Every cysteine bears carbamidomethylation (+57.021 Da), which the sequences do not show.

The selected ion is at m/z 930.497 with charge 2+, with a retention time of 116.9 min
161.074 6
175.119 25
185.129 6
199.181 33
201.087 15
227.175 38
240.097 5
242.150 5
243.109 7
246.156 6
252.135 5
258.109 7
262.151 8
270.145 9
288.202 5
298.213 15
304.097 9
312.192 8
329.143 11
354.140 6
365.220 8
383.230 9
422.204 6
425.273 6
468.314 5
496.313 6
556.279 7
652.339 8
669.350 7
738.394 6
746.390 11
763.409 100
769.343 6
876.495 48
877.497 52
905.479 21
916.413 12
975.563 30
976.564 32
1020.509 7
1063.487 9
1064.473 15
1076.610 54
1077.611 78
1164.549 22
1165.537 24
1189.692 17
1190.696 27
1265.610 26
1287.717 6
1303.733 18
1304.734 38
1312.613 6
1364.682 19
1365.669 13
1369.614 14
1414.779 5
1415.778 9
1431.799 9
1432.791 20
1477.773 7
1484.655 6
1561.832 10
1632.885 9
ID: APTLLVTGSN(+0.98)GQVGFELR (98%)
Modifications: deamidation on N10
Formula: C82H134N22O27
Monoisotopic mass: 1858.9789 Da
Bonds covered: 9 of 17
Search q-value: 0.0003
Protein: dTDP-4-dehydrorhamnose reductase (rfbD, Q1LJR9)
Order not shown by the fragments: A1-T3, G8-S9, G11-E16
Peak identities:
* 175.119 = y1
* 288.202 = y2
* 905.479 = y8
* 1020.509 = y9
* 1164.549 = y11
* 1265.610 = y12
* 1364.682 = y13
* 1477.773 = y14
* 270.145 = b3
* 383.230 = b4
* 496.313 = b5
* 252.135 = b3-18
* 365.220 = b4-18
* 242.150 = a3
* 468.314 = a5

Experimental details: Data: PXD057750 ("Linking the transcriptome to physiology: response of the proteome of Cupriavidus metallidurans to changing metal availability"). Sample organism: Cupriavidus metallidurans CH34. The sample: medium: Tris-buffered mineral salt medium with sodium gluconate. The digest was prepared with trypsin. Acquisition: HCD on Orbitrap Exploris 480.